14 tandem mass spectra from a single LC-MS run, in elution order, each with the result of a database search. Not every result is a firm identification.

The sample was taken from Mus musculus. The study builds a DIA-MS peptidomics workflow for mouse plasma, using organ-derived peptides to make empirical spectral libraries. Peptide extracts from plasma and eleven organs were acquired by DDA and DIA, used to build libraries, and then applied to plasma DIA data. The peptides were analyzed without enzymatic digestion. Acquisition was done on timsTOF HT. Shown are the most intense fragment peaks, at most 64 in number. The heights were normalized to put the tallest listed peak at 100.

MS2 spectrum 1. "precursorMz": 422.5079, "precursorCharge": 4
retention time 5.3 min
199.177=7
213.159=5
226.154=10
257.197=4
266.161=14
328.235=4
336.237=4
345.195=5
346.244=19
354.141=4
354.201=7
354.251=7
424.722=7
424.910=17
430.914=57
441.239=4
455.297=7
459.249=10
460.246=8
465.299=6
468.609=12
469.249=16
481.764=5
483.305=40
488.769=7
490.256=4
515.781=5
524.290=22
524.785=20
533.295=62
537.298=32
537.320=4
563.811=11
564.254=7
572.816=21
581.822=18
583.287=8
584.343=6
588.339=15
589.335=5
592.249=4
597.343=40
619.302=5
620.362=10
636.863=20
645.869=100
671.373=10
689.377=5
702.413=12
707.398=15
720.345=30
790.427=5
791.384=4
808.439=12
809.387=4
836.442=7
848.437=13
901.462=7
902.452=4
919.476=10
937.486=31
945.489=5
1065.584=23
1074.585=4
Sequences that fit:
1) AVLLPKKTESHHKAK (confidence 0.99)
Modifications: none; Chemical formula: C76H131N23O20; Theoretical neutral mass: 1685.9941 Da; Error: +5.0 ppm; Bonds covered: 10 of 14; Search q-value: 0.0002; Precursor neutral mass: 1686.002 Da
Matched peaks: {"645.869": "y11²⁺", "533.295": "y9²⁺", "430.914": "y11³⁺", "483.305": "y4", "597.343": "y10²⁺", "937.486": "y8", "1065.584": "y9", "524.290": "y9-H2O²⁺", "524.785": "y9-NH3²⁺", "636.863": "y11-H2O²⁺", "346.244": "y3", "469.249": "y8²⁺", "707.398": "y6", "588.339": "y10-H2O²⁺", "266.161": "int. HK", "702.413": "y12²⁺", "468.609": "y12³⁺", "620.362": "y5", "671.373": "int. PKKTES", "226.154": "int. PK", "919.476": "y8-H2O", "460.246": "y8-H2O²⁺", "354.251": "int. PKK", "354.201": "y6²⁺", "455.297": "int. PKKT", "836.442": "y7", "584.343": "int. PKKTE", "345.195": "y6-H2O²⁺", "213.159": "int. VL", "689.377": "y6-H2O", "490.256": "int. SHHK", "257.197": "int. KK", "328.235": "y3-H2O", "354.141": "int. ESH"}

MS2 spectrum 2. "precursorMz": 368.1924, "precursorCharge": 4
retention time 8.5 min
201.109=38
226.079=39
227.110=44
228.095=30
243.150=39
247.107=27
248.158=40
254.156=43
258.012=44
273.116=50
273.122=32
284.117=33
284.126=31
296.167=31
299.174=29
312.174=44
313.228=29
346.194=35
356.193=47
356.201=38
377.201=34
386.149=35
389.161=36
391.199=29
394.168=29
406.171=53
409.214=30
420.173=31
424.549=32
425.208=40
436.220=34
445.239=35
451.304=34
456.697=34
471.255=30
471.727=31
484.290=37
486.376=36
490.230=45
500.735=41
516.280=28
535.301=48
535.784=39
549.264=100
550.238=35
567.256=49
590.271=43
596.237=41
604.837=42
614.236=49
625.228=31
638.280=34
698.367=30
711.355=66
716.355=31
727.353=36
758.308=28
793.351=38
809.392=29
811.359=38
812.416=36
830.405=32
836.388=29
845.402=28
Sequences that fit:
1) FPKPEGSQDKSLH (confidence 0.90)
Modifications: none; Chemical formula: C65H100N18O21; Theoretical neutral mass: 1468.7310 Da; Error: +6.4 ppm; Bonds covered: 6 of 12; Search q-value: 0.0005; Precursor neutral mass: 1468.740 Da
Matched peaks: {"549.264": "y10²⁺", "356.193": "y3", "500.735": "y9²⁺", "484.290": "y4", "436.220": "b8²⁺", "409.214": "y11³⁺"}

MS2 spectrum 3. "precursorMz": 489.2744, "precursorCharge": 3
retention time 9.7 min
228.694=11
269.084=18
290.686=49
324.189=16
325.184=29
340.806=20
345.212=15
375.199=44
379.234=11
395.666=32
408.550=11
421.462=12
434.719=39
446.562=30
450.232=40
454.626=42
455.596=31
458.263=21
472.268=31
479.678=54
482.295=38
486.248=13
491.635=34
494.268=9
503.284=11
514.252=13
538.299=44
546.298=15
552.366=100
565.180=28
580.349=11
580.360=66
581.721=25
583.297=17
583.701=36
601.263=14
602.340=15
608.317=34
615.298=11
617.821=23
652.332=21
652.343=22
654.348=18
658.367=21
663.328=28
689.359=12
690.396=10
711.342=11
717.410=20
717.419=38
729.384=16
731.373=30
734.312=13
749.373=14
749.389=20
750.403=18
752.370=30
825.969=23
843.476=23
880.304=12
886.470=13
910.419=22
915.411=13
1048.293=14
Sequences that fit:
1) VRPQVHPNYRVT (confidence 0.90)
Modifications: none; Chemical formula: C65H104N22O17; Theoretical neutral mass: 1464.7950 Da; Error: +4.4 ppm; Bonds covered: 5 of 11; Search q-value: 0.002; Precursor neutral mass: 1464.801 Da
Matched peaks: {"552.366": "a5", "580.360": "b5", "290.686": "b5²⁺", "375.199": "y6²⁺", "538.299": "y4", "434.719": "y7-H2O²⁺", "717.419": "b6", "731.373": "y6-H2O", "652.343": "y5", "749.389": "y6", "546.298": "b9²⁺", "886.470": "y7"}

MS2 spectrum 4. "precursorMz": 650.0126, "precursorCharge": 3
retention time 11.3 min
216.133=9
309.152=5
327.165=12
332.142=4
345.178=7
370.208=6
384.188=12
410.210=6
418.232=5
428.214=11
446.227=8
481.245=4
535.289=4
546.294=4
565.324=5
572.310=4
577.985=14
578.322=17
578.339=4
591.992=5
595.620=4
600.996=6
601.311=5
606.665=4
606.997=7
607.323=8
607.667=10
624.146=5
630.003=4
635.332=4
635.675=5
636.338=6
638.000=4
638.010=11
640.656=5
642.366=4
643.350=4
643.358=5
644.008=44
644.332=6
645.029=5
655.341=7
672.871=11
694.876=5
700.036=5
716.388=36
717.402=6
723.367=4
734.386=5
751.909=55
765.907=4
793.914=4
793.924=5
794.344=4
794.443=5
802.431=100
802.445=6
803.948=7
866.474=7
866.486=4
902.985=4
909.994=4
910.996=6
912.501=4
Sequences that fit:
1) (ac)-SSKTASTNSIAQARRTVQ (confidence 0.90)
Modifications: acetylation on the N-terminus; Chemical formula: C78H138N28O30; Theoretical neutral mass: 1947.0134 Da; Error: +1.3 ppm; Bonds covered: 8 of 17; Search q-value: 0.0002; Precursor neutral mass: 1947.016 Da
Matched peaks: {"802.431": "y15²⁺", "751.909": "y14²⁺", "644.008": "parent-H2O³⁺", "716.388": "y13²⁺", "578.322": "y16³⁺ isotope", "577.985": "y16³⁺", "327.165": "b3-H2O", "672.871": "y12²⁺", "428.214": "b4-H2O", "216.133": "int. SK", "446.227": "b4", "866.474": "y16²⁺", "606.997": "y17³⁺", "345.178": "b3", "644.332": "parent-NH3³⁺", "565.324": "y10²⁺", "418.232": "a4", "535.289": "y15³⁺", "909.994": "y17²⁺", "642.366": "y5-NH3", "912.501": "y8-NH3", "793.914": "y15-NH3²⁺", "723.367": "b14²⁺"}

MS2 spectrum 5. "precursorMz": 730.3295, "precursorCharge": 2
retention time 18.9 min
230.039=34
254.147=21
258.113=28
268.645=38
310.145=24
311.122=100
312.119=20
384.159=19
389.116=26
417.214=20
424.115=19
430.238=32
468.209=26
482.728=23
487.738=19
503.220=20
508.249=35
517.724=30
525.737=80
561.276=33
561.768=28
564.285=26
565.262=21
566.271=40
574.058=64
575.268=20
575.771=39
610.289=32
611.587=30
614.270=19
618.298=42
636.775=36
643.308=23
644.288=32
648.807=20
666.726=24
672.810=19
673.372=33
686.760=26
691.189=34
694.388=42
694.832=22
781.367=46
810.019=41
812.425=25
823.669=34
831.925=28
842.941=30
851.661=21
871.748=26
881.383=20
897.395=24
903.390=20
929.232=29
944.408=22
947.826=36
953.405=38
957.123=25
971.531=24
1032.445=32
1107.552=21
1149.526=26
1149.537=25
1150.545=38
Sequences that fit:
1) SVSRGMYDGPVYE (confidence 0.99)
Modifications: none; Chemical formula: C63H94N16O22S; Theoretical neutral mass: 1458.6449 Da; Error: -0.3 ppm; Bonds covered: 6 of 12; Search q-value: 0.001; Precursor neutral mass: 1458.644 Da
Matched peaks: {"311.122": "y2", "525.737": "b10²⁺", "781.367": "b7", "618.298": "b6", "566.271": "b11-H2O²⁺", "953.405": "b9", "1032.445": "b10-H2O", "430.238": "b4", "468.209": "b9-H2O²⁺", "1149.537": "b11", "254.147": "int. GPV", "575.268": "b11²⁺", "417.214": "int. GPVY"}

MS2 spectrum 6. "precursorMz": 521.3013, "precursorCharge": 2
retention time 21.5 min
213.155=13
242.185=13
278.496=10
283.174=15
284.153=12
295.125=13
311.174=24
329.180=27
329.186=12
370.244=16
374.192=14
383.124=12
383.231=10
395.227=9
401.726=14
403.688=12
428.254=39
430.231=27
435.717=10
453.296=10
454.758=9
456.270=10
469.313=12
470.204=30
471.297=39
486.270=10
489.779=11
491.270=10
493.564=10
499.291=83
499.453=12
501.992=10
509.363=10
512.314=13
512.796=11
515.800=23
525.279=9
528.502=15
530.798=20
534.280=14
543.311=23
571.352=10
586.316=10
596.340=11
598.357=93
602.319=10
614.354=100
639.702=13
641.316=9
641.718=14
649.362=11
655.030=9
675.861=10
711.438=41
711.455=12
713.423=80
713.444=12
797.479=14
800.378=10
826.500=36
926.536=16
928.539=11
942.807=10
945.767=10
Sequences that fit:
1) NTLVALKGEP (confidence 0.99)
Modifications: none; Chemical formula: C46H80N12O15; Theoretical neutral mass: 1040.5866 Da; Error: +1.4 ppm; Bonds covered: 7 of 9; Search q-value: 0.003; Precursor neutral mass: 1040.588 Da
Matched peaks: {"614.354": "y6", "499.291": "b5", "713.423": "y7", "428.254": "b4", "471.297": "a5", "826.500": "y8", "430.231": "y4", "329.180": "b3", "311.174": "b3-H2O", "543.311": "y5", "370.244": "int. ALKG", "926.536": "b9", "797.479": "b8", "242.185": "int. LK", "596.340": "y6-H2O", "512.796": "parent-NH3²⁺", "454.758": "b9-H2O²⁺"}

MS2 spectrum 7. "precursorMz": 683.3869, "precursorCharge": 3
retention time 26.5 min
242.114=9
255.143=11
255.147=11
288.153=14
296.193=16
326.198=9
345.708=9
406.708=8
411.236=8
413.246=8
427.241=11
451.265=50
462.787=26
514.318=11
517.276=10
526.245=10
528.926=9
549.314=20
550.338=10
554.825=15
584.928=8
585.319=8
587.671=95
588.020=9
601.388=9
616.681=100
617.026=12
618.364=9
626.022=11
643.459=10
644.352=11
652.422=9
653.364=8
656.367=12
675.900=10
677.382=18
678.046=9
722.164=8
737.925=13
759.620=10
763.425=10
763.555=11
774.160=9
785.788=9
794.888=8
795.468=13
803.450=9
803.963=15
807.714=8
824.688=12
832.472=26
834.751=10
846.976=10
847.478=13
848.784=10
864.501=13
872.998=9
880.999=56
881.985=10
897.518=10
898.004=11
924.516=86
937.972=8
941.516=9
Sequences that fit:
1) SISPGGAKLEISTKEVPVVH (confidence 0.90)
Modifications: none; Chemical formula: C91H154N24O29; Theoretical neutral mass: 2047.1314 Da; Error: +3.7 ppm; Bonds covered: 8 of 19; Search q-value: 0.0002; Precursor neutral mass: 2047.139 Da
Matched peaks: {"616.681": "y18³⁺", "587.671": "y17³⁺", "924.516": "y18²⁺", "880.999": "y17²⁺", "451.265": "y4", "832.472": "y16²⁺", "677.382": "parent-H2O³⁺", "803.963": "y15²⁺", "554.825": "y10²⁺", "288.153": "b3", "255.147": "y2", "550.338": "y5", "897.518": "b18²⁺", "242.114": "int. SPG", "411.236": "int. PGGAK"}

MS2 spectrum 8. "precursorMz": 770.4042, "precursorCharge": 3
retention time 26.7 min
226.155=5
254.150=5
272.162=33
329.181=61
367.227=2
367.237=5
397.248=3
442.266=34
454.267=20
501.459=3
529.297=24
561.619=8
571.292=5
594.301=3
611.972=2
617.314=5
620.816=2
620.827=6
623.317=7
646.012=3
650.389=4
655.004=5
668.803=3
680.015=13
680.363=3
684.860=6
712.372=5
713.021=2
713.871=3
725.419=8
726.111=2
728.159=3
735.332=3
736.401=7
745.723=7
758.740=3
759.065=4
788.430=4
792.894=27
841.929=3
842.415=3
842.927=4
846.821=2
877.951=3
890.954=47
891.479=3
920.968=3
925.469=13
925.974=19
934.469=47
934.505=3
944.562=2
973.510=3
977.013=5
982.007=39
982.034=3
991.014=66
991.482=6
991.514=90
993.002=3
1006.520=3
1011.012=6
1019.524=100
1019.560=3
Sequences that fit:
1) GLGPKRMSDAQVQTDPVSIGPVG (confidence 0.90)
Modifications: none; Chemical formula: C98H165N29O33S; Theoretical neutral mass: 2308.1845 Da; Error: +2.7 ppm; Bonds covered: 9 of 22; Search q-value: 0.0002; Precursor neutral mass: 2308.191 Da
Matched peaks: {"1019.524": "b20²⁺", "991.514": "b19²⁺ isotope", "991.014": "b19²⁺", "329.181": "y4", "890.954": "b17²⁺", "934.469": "b18²⁺", "982.007": "b19-H2O²⁺", "442.266": "y5", "272.162": "y3", "792.894": "b15²⁺", "529.297": "y6", "454.267": "int. PVSIG", "725.419": "y8", "684.860": "b13²⁺", "620.827": "b12²⁺", "1011.012": "b20-NH3²⁺", "254.150": "y3-H2O", "226.155": "int. PK", "571.292": "b11²⁺", "397.248": "int. PVSI", "993.002": "y19²⁺"}

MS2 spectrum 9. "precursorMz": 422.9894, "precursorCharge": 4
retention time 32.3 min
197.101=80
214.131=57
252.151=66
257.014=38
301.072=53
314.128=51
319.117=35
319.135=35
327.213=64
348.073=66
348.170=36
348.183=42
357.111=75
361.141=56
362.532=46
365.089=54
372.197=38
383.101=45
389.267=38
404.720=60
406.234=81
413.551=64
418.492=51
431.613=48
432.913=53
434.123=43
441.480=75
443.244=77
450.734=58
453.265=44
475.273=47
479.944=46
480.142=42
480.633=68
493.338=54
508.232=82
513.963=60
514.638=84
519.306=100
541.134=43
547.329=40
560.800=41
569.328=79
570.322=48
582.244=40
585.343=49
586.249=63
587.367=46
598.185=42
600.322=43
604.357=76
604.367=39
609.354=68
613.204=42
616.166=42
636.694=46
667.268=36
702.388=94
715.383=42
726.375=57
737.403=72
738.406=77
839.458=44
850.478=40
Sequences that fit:
1) GRIFLDHIGGTRLFS (confidence 0.90)
Modifications: none; Chemical formula: C77H121N23O20; Theoretical neutral mass: 1687.9158 Da; Error: +7.5 ppm; Bonds covered: 6 of 14; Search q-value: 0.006; Precursor neutral mass: 1687.928 Da
Matched peaks: {"702.388": "b6", "197.101": "b2-NH3", "738.406": "y13²⁺", "737.403": "y7", "327.213": "b3", "214.131": "b2", "418.492": "parent-H2O⁴⁺", "587.367": "b5", "839.458": "b7", "850.478": "y8"}

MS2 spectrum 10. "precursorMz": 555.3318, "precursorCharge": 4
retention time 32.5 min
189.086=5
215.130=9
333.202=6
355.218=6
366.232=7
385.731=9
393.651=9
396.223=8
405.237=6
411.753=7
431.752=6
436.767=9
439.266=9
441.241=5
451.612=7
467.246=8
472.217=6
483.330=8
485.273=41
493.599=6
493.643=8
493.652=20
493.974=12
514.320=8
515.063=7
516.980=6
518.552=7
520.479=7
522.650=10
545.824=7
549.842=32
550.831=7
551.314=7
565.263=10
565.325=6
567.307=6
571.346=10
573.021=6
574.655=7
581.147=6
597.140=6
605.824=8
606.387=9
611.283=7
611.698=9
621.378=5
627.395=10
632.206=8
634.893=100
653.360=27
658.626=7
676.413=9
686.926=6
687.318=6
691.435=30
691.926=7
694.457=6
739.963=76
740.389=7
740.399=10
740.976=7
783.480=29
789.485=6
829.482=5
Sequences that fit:
1) GKALDPASPLGLALAARERALK (confidence 0.90)
Modifications: none; Chemical formula: C98H172N30O28; Theoretical neutral mass: 2217.2957 Da; Error: +1.1 ppm; Bonds covered: 8 of 21; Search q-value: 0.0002; Precursor neutral mass: 2217.298 Da
Matched peaks: {"634.893": "y12²⁺", "739.963": "y14²⁺", "485.273": "b5", "549.842": "y10²⁺", "691.435": "y13²⁺", "783.480": "y15²⁺", "653.360": "b7", "493.974": "y14³⁺ isotope", "522.650": "y15³⁺", "606.387": "y11²⁺", "467.246": "b10-NH3²⁺", "514.320": "y9²⁺", "493.643": "y14³⁺", "550.831": "parent-H2O⁴⁺", "740.389": "b8"}

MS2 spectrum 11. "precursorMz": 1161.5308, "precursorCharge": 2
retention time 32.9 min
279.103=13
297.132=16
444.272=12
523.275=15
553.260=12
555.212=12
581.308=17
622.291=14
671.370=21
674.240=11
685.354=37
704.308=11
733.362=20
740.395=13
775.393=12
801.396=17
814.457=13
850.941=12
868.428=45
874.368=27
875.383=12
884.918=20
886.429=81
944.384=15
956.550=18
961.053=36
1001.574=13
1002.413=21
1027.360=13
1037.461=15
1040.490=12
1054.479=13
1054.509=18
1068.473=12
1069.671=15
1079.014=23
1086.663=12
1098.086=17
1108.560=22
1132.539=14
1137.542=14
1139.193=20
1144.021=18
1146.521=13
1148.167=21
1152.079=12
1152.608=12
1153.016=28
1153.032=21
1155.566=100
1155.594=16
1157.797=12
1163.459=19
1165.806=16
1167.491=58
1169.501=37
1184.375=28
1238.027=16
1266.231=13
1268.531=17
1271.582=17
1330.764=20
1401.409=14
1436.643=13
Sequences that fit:
1) VAAISQDSNPATPNVSTNMEEF (confidence 0.60)
Precursor neutral mass: 2321.047 Da
Matched peaks: {"1155.566": "b12", "886.429": "b9", "1167.491": "y10", "868.428": "b9-H2O", "685.354": "b7", "1153.016": "parent-NH3²⁺", "1054.509": "b11", "1268.531": "y11", "1137.542": "b12-H2O", "1436.643": "y13", "555.212": "y4"}

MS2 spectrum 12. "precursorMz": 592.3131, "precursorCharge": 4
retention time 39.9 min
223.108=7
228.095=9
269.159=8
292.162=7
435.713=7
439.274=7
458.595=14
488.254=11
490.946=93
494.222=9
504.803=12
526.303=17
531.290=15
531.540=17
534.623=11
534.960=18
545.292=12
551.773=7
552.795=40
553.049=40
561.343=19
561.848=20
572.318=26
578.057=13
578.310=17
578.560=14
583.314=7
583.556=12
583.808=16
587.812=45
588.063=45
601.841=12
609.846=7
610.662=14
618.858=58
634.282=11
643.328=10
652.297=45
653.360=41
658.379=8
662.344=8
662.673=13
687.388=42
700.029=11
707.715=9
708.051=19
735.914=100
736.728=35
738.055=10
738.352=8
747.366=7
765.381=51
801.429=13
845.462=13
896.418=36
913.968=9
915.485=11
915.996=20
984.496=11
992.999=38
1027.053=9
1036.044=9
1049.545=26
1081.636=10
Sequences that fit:
1) GTSYKDLMPHDLARAALSGLLH (confidence 0.99)
Modifications: none; Chemical formula: C104H168N30O31S; Theoretical neutral mass: 2365.2212 Da; Error: +0.9 ppm; Bonds covered: 16 of 21; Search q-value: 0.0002; Precursor neutral mass: 2365.223 Da
Matched peaks: {"735.914": "y14²⁺", "490.946": "y14³⁺", "618.858": "y12²⁺", "765.381": "b7", "652.297": "b6", "587.812": "parent-H2O⁴⁺", "588.063": "parent-NH3⁴⁺", "687.388": "y13²⁺", "653.360": "y18³⁺", "552.795": "y20⁴⁺", "553.049": "y20⁴⁺ isotope", "992.999": "b19²⁺", "896.418": "b8", "736.728": "y20³⁺", "572.318": "y16³⁺", "1049.545": "b20²⁺", "561.848": "y11²⁺ isotope", "561.343": "y11²⁺", "708.051": "y19³⁺ isotope", "534.960": "y15³⁺ isotope", "526.303": "y5", "578.310": "y21⁴⁺ isotope", "458.595": "y13³⁺", "610.662": "y17³⁺", "578.560": "y21⁴⁺ 2nd isotope", "662.673": "b19³⁺ isotope", "578.057": "y21⁴⁺", "801.429": "y15²⁺", "504.803": "y10²⁺", "915.485": "y17²⁺", "700.029": "b20³⁺", "534.623": "y15³⁺", "634.282": "b6-H2O", "984.496": "b19-NH3²⁺", "488.254": "int. KDLM", "643.328": "b18³⁺", "494.222": "int. SYKD", "707.715": "y19³⁺", "228.095": "b3-H2O", "269.159": "y2", "662.344": "b19³⁺", "609.846": "y12-H2O²⁺", "439.274": "y4", "747.366": "b7-H2O"}

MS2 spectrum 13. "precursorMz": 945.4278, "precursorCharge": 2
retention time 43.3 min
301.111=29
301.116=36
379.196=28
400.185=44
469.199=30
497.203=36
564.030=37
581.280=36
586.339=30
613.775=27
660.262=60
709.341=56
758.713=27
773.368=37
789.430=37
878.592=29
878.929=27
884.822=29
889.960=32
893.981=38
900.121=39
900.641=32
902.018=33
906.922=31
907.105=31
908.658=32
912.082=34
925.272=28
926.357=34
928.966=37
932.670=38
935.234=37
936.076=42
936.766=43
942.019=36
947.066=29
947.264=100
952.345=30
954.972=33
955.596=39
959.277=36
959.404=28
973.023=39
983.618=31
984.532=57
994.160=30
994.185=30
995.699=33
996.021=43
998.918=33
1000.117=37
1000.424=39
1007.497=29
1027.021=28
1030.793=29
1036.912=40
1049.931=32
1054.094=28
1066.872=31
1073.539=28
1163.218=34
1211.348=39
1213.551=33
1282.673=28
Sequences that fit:
1) DGQVNYEEFVQMMTAK (confidence 0.90)
Modifications: none; Chemical formula: C81H124N20O28S2; Theoretical neutral mass: 1888.8335 Da; Error: +4.0 ppm; Bonds covered: 5 of 15; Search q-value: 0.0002; Precursor neutral mass: 1888.841 Da
Matched peaks: {"660.262": "b6-NH3", "709.341": "y6", "400.185": "b4", "301.116": "b3", "497.203": "b5-NH3", "581.280": "y5", "1213.551": "y10"}

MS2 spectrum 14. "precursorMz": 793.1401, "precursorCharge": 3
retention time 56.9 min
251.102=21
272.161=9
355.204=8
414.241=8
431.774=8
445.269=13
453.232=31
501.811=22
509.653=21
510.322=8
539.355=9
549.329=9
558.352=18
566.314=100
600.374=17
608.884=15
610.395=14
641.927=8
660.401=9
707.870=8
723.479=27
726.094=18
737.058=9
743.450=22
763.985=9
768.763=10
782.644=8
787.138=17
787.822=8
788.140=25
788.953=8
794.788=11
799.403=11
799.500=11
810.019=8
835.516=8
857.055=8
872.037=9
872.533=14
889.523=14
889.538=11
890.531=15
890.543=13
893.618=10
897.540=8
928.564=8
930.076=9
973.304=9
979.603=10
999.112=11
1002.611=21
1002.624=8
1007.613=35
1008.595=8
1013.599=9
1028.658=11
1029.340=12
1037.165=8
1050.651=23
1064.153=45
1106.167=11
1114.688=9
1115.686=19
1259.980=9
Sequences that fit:
1) ALHMIPLILLTTSPKLITGLTM (confidence 0.99)
Modifications: none; Chemical formula: C110H193N25O28S2; Theoretical neutral mass: 2376.3888 Da; Error: +4.1 ppm; Bonds covered: 11 of 21; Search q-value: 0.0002; Precursor neutral mass: 2376.398 Da
Matched peaks: {"566.314": "b5", "1064.153": "b20²⁺", "1007.613": "b19²⁺", "453.232": "b4", "501.811": "b9²⁺", "251.102": "y2", "1002.611": "b9", "1115.686": "b10", "558.352": "b10²⁺", "787.138": "parent-H2O³⁺", "608.884": "b11²⁺", "610.395": "int. PKLITG", "872.533": "b16²⁺ isotope", "445.269": "b8²⁺", "889.538": "b8", "1106.167": "b21-NH3²⁺", "999.112": "b19-NH3²⁺", "272.161": "int. ITG", "872.037": "b16²⁺", "1114.688": "b21²⁺", "897.540": "y17-H2O²⁺", "928.564": "b17²⁺"}